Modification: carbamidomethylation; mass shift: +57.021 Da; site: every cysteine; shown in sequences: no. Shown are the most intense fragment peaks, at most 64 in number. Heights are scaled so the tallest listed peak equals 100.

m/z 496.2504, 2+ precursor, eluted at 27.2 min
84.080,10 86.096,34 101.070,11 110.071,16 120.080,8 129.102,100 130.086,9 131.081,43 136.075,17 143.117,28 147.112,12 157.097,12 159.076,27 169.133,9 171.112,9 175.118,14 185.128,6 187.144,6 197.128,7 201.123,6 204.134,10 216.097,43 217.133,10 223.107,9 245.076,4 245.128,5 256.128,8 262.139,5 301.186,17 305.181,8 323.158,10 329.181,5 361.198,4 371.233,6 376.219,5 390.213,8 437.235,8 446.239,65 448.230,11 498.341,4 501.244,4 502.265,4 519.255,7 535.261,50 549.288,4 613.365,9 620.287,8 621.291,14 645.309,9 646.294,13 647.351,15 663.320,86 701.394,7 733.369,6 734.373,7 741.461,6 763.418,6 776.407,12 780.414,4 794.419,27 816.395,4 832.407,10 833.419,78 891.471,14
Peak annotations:
mz,ion
86.096,Imm-L/I
101.070,Imm-Q
131.081,a2
143.117,GI-CO internal
159.076,b2
171.112,GI internal
175.118,y1
216.097,b3
301.186,a4
323.158,y5-H2O^2
329.181,b4
361.198,y2
448.230,y3
535.261,y4
645.309,y5-H2O
646.294,y5-NH3
663.320,y5
776.407,y6
816.395,y7-NH3
833.419,y7
Likeliest peptide: SAGIQSSWR
Certainty: 99%
Calculated monoisotopic mass: 990.4883 Da
Precursor error: -2.1 ppm
Neutral mass: 990.486 Da
Peptide ends: one end was not made by the enzyme

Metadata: Sample: Prevotella intermedia ATCC 25611 = DSM 20706. The sample: strain: ATCC 25611. Proteins were subjected to digestion with trypsin. Run on Orbitrap Fusion Lumos.